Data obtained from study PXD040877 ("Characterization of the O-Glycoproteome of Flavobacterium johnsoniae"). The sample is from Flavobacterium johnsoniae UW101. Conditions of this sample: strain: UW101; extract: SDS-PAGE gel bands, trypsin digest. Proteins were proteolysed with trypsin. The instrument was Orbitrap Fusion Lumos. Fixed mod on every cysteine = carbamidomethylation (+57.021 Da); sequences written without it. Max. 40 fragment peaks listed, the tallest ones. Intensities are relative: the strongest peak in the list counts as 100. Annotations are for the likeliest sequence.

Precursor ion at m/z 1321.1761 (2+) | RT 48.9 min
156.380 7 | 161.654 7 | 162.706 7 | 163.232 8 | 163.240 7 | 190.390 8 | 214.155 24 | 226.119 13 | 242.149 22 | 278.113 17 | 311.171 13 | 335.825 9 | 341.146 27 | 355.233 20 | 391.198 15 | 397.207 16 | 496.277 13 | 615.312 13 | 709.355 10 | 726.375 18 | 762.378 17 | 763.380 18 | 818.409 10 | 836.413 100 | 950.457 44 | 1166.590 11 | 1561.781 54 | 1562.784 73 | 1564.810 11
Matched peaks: 397.207 = y3, 496.277 = y4, 836.413 = y8, 950.457 = y9, 1561.781 = y15, 242.149 = b2, 355.233 = b3, 818.409 = y8-H2O, 615.312 = b5-NH3, 762.378 = b6-NH3, 214.155 = a2, 226.119 = int(PQ), 278.113 = int(YN), 311.171 = int(VNP), 341.146 = int(PGAD), 391.198 = int(LYN), 1562.784 = y15 M+1
Interpretation: QILYNFTSIPQSSLVNPGADVSYK 0.90
Mods: none
Matched intensity: 80%
Cleavages seen: 7 of 23
Organism: Flavobacterium johnsoniae
Precursor neutral mass: 2640.338 Da
Order taken from the database: Q1-I2, Y4-I9, P10-V15, P17-D20, S22-K24